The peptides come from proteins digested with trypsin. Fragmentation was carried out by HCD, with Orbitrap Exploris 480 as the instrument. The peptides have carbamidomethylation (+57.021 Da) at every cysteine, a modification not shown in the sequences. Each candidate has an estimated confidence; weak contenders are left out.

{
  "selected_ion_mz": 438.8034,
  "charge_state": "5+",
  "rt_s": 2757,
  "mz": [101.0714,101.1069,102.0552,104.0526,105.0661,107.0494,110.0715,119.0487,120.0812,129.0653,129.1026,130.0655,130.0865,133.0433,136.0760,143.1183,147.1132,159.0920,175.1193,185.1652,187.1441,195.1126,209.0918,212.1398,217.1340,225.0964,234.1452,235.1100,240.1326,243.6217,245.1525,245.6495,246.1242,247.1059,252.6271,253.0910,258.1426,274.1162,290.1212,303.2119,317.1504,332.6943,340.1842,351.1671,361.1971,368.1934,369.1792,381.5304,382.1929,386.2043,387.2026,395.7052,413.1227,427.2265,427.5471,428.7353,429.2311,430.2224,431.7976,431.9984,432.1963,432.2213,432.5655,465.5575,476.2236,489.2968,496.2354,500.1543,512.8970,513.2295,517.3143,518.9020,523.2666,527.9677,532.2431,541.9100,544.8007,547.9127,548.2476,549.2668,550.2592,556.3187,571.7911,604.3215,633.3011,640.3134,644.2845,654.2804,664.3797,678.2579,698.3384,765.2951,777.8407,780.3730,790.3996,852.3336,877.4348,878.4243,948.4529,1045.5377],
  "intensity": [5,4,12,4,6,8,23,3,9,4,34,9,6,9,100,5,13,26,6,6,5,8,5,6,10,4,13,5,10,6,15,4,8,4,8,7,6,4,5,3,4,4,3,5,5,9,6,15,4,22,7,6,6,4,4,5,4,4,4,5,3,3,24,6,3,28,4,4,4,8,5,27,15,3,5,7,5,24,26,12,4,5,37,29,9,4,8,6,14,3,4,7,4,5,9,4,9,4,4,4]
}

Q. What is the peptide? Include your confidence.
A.
- KEQYSCDHPPASWDWRK [secure]

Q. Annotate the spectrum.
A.
136.0760 → imm(Y)
571.7911 → y_9 2+
129.1026 → y_1-H2O
604.3215 → y_4
489.2968 → y_3
518.9020 → y_12 3+
548.2476 → p 4+
159.0920 → imm(W)
547.9127 → y_13 3+
110.0715 → imm(H)
386.2043 → b_3
245.1525 → y_3 2+
381.5304 → y_9 3+
523.2666 → y_8 2+
147.1132 → y_1
549.2668 → b_4
102.0552 → imm(E)
240.1326 → b_2-H2O
877.4348 → y_6
790.3996 → y_5
368.1934 → b_3-H2O
133.0433 → imm(C(cam))
246.1242 → internal SW-CO
195.1126 → internal PP
253.0910 → internal DH
413.1227 → internal CDH
258.1426 → b_2
395.7052 → y_5 2+
465.5575 → y_11 3+
369.1792 → b_3-NH3
130.0865 → y_1-NH3
101.0714 → imm(Q)
532.2431 → b_4-NH3
500.1543 → internal SCDH
1045.5377 → y_8
274.1162 → internal SW
430.2224 → y_6-H2O 2+
640.3134 → y_10 2+
777.8407 → y_12 2+
948.4529 → y_7
101.1069 → a_1
225.0964 → internal DH-CO
303.2119 → y_2

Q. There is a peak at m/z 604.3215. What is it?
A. For m/z 604.3215, the assignment is y_4: the last 4 residues (DWRK), charge 1+.

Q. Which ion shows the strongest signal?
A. Identity of m/z 136.0760: imm(Y) - the immonium ion of tyrosine.